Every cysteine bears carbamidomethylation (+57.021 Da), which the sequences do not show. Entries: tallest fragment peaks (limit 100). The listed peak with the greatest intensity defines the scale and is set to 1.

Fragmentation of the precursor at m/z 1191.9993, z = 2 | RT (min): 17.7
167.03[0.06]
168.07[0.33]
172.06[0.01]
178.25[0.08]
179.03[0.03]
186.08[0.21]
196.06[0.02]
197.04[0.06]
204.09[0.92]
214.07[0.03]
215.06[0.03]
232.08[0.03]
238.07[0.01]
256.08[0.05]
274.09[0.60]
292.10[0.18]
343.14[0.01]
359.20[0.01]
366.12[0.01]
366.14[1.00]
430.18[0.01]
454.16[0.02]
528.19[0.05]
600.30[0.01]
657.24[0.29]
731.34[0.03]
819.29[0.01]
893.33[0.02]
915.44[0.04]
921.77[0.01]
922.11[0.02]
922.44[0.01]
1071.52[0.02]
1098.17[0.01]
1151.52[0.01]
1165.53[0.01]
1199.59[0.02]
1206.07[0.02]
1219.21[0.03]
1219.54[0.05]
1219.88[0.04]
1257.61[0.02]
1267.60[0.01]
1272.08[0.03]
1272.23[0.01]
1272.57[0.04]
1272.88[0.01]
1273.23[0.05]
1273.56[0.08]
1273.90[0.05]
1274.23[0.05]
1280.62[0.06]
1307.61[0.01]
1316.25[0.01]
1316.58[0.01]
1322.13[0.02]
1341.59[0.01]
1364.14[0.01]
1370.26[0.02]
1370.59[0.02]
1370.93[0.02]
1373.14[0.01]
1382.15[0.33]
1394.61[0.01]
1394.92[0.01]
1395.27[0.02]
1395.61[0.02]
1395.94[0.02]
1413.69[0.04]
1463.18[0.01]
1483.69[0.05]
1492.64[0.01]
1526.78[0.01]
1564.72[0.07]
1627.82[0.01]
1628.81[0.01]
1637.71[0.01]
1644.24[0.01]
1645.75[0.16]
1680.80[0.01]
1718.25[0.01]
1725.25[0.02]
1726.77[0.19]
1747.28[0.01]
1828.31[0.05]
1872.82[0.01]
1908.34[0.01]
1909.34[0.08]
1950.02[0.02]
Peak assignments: -
Assignment: no confident match
Precursor neutral mass: 2381.984 Da

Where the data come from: The biological material was derived from Homo sapiens. Proteins were digested with trypsin. Fragment spectra were generated by HCD and measured on Orbitrap Fusion Lumos.